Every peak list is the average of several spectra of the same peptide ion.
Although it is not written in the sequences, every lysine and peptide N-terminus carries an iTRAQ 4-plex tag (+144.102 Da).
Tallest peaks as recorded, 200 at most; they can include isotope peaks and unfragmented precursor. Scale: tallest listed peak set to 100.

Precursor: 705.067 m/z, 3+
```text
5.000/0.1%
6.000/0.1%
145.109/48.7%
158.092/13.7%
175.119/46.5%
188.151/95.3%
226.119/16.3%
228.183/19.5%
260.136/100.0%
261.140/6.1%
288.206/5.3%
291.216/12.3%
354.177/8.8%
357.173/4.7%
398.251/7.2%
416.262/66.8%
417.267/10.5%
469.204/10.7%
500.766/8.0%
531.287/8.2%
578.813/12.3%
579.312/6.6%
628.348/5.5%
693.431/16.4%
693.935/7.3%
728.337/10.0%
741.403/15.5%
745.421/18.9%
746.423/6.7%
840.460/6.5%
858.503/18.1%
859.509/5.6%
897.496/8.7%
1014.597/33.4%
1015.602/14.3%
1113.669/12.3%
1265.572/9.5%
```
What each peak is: 145.109 is whole tag; 158.092 is y1-NH3; 175.119 is y1; 226.119 is int PQ; 260.136 is b1; 261.140 is b1 isotope; 288.206 is y2; 354.177 is int PQQ; 357.173 is int IDQ; 398.251 is y3-H2O; 416.262 is y3; 417.267 is y3 isotope; 469.204 is int PQQD; 500.766 is b6++; 531.287 is y4; 578.813 is b8++; 579.312 is b8++ isotope; 628.348 is b9++; 693.431 is y11++; 693.935 is y11++ isotope; 728.337 is b5; 741.403 is int PQQDK; 745.421 is y6; 746.423 is y6 isotope; 840.460 is int PQQDKV; 858.503 is y7; 859.509 is y7 isotope; 1014.597 is y9; 1015.602 is y9 isotope; 1113.669 is y10
Candidates, best first:
1) DPQQDKVGVITIDQLR | high, 99%
Modifications: only the fixed ones
Protein: Large ribosomal subunit protein uL11c (RPL11, Q9MAP3)
Protein's organism: Arabidopsis thaliana
Stretches of unproven order: P2-D5, T11-I12

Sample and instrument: Species: Arabidopsis thaliana. Fragmentation | HCD.